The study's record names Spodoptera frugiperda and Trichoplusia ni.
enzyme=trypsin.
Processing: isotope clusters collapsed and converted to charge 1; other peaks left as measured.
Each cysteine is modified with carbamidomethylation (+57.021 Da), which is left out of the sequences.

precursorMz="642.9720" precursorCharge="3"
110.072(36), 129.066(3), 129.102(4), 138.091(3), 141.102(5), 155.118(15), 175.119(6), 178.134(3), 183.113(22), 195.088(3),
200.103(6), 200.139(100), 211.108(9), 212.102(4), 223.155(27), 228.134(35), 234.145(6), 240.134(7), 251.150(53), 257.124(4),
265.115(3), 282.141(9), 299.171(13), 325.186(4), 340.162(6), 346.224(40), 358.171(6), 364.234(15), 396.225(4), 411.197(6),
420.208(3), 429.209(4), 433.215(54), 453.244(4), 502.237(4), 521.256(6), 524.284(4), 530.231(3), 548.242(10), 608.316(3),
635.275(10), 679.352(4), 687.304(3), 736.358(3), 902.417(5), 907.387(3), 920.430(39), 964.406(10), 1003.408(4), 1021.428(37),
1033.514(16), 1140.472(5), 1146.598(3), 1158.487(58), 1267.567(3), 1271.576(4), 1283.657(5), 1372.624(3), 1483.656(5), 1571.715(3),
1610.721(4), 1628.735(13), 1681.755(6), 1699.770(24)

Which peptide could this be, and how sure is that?
1. NLAGAQTIHGGGSQSN[Deamidated]GSNR - secure, 99%

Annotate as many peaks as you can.
- imm(H), 110.07
- internal-AG, 129.07
- y1, 175.12
- internal-HG, 195.09
- internal-AQ, 200.10
- a2, 200.14
- b2-NH3, 211.11
- internal-IH-CO, 223.16
- b2, 228.13
- internal-IH, 251.15
- internal-GAQ, 257.12
- b3-NH3, 282.14
- b3, 299.17
- internal-GAQT, 358.17
- y4, 433.22
- y5-H2O, 530.23
- y5, 548.24
- y6, 635.28
- y9, 907.39
- y10, 964.41
- y11, 1021.43
- y12-H2O, 1140.47
- y12, 1158.49
- y13, 1271.58
- y14, 1372.62
- y15-NH3, 1483.66
- y16, 1571.72
- y17-H2O, 1610.72
- y17, 1628.74
- y18-H2O, 1681.76
- y18, 1699.77

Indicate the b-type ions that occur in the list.
b2 and b3.

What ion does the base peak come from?
At m/z 200.139 the ion is a2, which denotes the first 2 residues (NL), charge 1+, minus CO.